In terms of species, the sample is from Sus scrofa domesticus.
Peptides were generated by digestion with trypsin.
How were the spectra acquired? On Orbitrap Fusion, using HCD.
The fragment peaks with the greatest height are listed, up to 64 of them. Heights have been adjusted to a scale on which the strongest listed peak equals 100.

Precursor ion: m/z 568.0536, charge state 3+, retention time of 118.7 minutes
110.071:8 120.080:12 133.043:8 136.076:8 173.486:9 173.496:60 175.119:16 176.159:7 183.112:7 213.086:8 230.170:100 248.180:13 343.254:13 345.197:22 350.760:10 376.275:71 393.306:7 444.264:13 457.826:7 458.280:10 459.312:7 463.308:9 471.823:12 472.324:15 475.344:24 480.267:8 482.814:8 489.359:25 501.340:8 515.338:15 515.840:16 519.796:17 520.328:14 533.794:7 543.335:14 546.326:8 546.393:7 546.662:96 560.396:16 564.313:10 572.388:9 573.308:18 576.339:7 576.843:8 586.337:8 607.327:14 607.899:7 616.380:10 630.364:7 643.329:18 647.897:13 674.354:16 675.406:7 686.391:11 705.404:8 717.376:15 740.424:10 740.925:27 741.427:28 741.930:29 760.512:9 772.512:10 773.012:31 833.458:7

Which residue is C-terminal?
The residue is lysine (K).

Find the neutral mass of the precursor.
1701.139 Da. Working: subtract the proton mass 1.00728 from the m/z, then multiply by 3.

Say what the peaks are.
y(1): 376.28
y(2): 489.36
y(3): 560.40
y(5): 760.51
b(1): 343.25
b(2)^2: 350.76
b(4)^2: 471.82
b(5)^2: 515.34
b(4)-NH3^2: 463.31
cleaved tag: 230.17
b(5)^2+i: 515.84

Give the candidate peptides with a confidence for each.
1) [TMT6plex]-LK[TMT6plex]IESIALK[TMT6plex], probability 99%
Probable co-eluting peptide: [TMT6plex]-IDDIFER (2+), giving y(1) 175.12, b(2) 458.28, y(4) 564.31, b(3) 573.31, b(4) 686.39, b(5) 833.46